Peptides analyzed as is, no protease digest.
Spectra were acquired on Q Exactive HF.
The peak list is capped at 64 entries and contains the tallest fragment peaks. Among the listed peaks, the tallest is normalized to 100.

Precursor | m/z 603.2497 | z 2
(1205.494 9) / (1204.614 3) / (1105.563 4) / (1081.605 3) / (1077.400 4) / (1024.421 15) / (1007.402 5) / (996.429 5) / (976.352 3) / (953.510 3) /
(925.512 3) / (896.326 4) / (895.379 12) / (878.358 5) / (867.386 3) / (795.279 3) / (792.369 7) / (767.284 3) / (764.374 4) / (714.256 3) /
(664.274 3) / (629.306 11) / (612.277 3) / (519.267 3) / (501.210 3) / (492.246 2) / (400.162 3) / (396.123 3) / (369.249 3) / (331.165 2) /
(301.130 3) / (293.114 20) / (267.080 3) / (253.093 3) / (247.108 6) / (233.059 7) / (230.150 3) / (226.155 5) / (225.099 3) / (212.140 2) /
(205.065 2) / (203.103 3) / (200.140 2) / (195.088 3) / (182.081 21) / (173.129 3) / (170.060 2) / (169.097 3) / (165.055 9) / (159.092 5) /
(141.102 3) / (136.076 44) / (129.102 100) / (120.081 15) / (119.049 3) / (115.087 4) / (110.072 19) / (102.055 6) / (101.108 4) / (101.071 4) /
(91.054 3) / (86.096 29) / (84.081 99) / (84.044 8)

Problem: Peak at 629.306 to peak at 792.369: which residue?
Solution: gap=163.063; residue=tyrosine (Y); residue mass=163.063

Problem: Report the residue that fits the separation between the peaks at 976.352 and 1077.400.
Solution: Subtraction gives 101.048, which matches the residue mass of threonine (T) (101.048).

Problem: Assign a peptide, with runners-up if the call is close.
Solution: KTFDHYCEY
P(correct): 0.99

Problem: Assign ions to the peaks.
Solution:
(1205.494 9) [parent] / (1204.614 3) [n/a] / (1105.563 4) [n/a] / (1081.605 3) [n/a] / (1077.400 4) [y8] / (1024.421 15) [b8] / (1007.402 5) [b8-NH3] / (996.429 5) [a8] / (976.352 3) [y7] / (953.510 3) [n/a] /
(925.512 3) [n/a] / (896.326 4) [n/a] / (895.379 12) [b7] / (878.358 5) [b7-NH3] / (867.386 3) [a7] / (795.279 3) [n/a] / (792.369 7) [b6] / (767.284 3) [n/a] / (764.374 4) [a6] / (714.256 3) [y5] /
(664.274 3) [n/a] / (629.306 11) [b5] / (612.277 3) [b5-NH3] / (519.267 3) [n/a] / (501.210 3) [internal TFDH] / (492.246 2) [b4] / (400.162 3) [internal FDH] / (396.123 3) [y3-H2O] / (369.249 3) [n/a] / (331.165 2) [n/a] /
(301.130 3) [n/a] / (293.114 20) [y2-H2O] / (267.080 3) [n/a] / (253.093 3) [n/a] / (247.108 6) [n/a] / (233.059 7) [n/a] / (230.150 3) [b2] / (226.155 5) [n/a] / (225.099 3) [n/a] / (212.140 2) [b2-H2O] /
(205.065 2) [n/a] / (203.103 3) [n/a] / (200.140 2) [n/a] / (195.088 3) [n/a] / (182.081 21) [y1] / (173.129 3) [n/a] / (170.060 2) [n/a] / (169.097 3) [n/a] / (165.055 9) [n/a] / (159.092 5) [n/a] /
(141.102 3) [n/a] / (136.076 44) [immonium Y] / (129.102 100) [n/a] / (120.081 15) [immonium F] / (119.049 3) [n/a] / (115.087 4) [n/a] / (110.072 19) [immonium H] / (102.055 6) [immonium E] / (101.108 4) [a1] / (101.071 4) [n/a] /
(91.054 3) [n/a] / (86.096 29) [n/a] / (84.081 99) [immonium K-NH3] / (84.044 8) [immonium E-H2O]

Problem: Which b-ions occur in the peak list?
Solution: b2, b4, b5, b6, b7 and b8.

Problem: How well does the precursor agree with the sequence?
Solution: Expected m/z 603.2502; deviation -0.9 ppm.

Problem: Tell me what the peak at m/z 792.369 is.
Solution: m/z 792.369: b6, the first 6 residues (KTFDHY), charge 1+.

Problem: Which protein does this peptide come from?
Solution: Cytoplasmic dynein 1 heavy chain 1 (DYNC1H1, Q14204, Homo sapiens), residues 2633 to 2641.